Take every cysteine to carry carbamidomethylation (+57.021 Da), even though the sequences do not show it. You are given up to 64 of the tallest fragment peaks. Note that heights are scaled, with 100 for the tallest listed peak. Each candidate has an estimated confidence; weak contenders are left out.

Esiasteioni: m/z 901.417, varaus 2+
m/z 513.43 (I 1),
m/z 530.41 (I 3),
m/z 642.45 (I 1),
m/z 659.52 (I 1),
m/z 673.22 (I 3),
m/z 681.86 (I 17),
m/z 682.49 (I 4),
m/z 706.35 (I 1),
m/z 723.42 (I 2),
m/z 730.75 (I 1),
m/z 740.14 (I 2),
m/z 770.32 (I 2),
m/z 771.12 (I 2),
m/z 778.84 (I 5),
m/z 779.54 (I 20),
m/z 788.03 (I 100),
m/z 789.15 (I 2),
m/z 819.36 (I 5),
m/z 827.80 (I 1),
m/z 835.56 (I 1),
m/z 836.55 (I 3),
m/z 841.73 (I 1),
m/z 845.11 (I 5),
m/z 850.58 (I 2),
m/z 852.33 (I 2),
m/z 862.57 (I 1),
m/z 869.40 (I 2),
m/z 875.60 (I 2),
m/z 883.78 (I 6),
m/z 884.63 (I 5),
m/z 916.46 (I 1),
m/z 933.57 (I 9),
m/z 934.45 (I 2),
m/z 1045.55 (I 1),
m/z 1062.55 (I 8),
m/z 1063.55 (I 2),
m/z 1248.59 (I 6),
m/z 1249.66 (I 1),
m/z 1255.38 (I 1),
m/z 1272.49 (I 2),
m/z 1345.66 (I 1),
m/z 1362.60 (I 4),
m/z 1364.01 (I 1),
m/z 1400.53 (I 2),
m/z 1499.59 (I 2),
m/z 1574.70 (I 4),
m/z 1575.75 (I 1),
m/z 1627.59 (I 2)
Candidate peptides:
- LNPDNWENCENLKR (0.99)
Modifications: only the fixed ones
Formula: C75H116N24O26S
Theoretical neutral mass: 1800.8213 Da
Matched intensity: 68%
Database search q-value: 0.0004
Ions assigned: 530.41 (y4) | 681.86 (y10 2+) | 778.84 (y12-H2O 2+) | 788.03 (y12 2+) | 819.36 (y6) | 845.11 (y13 2+) | 852.33 (b7-NH3) | 933.57 (y7) | 934.45 (y7 isotope) | 1062.55 (y8) | 1063.55 (y8 isotope) | 1248.59 (y9) | 1249.66 (y9 isotope) | 1362.60 (y10) | 1574.70 (y12) | 1575.75 (y12 isotope)

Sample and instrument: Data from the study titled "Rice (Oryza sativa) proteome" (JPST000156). The sample comes from Oryza sativa. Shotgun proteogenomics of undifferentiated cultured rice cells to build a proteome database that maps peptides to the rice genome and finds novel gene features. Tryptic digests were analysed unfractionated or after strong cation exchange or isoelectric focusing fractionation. Sample details: material: undifferentiated cultured cells; extract: tryptic digest. Proteolytic enzyme: trypsin. Run on LTQ Orbitrap. Fragments were measured at unit resolution, so match them within 0.5 m/z.